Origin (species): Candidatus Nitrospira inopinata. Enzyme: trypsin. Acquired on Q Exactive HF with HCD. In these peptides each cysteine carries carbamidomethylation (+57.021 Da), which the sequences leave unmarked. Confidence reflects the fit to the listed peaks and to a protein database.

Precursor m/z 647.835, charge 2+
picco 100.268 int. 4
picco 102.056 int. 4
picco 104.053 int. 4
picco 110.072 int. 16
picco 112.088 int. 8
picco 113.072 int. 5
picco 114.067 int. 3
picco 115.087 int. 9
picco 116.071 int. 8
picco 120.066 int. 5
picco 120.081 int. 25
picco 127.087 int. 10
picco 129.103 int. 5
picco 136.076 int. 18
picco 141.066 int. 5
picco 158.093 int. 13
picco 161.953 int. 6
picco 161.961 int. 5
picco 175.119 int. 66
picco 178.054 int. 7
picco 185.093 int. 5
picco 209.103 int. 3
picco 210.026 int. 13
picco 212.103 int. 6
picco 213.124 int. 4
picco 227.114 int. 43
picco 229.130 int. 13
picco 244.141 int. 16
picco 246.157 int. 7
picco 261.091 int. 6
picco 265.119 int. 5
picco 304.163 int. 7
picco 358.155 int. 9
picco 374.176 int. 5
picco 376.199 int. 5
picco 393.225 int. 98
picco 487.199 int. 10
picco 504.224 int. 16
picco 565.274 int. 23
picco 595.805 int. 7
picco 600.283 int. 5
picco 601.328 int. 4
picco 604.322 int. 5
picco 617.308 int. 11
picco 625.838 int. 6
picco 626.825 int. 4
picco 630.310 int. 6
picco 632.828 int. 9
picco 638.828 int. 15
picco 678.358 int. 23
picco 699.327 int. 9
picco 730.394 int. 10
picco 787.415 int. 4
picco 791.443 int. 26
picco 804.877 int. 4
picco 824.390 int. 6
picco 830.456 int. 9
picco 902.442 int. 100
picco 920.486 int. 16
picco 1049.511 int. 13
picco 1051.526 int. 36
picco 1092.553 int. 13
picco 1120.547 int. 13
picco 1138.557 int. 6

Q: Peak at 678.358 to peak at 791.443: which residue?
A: The gap amounts to 113.085; the matching residue is leucine or isoleucine (L/I) at residue mass 113.084.

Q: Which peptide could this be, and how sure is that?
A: SRMELLGDFAR
Estimated confidence: very strong, 99%
Not ruled out: none

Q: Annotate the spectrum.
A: 102.06 is imm(E), 104.05 is imm(M), 112.09 is imm(R-NH3), 120.08 is imm(F), 158.09 is y1-NH3, 175.12 is y1, 227.11 is b2-NH3, 229.13 is y2-NH3, 244.14 is b2, 246.16 is y2, 261.09 is internal ME, 358.16 is b3-NH3, 374.18 is internal MEL, 376.20 is y3-NH3, 393.23 is y3, 487.20 is b4-NH3, 504.22 is b4, 565.27 is y5, 595.81 is y10-NH3++, 600.28 is b5-NH3, 604.32 is y10++, 617.31 is b5, 638.83 is p-H2O++, 678.36 is y6, 730.39 is b6, 787.42 is b7, 791.44 is y7, 902.44 is b8, 920.49 is y8, 1049.51 is b9, 1051.53 is y9, 1092.55 is a10, 1120.55 is b10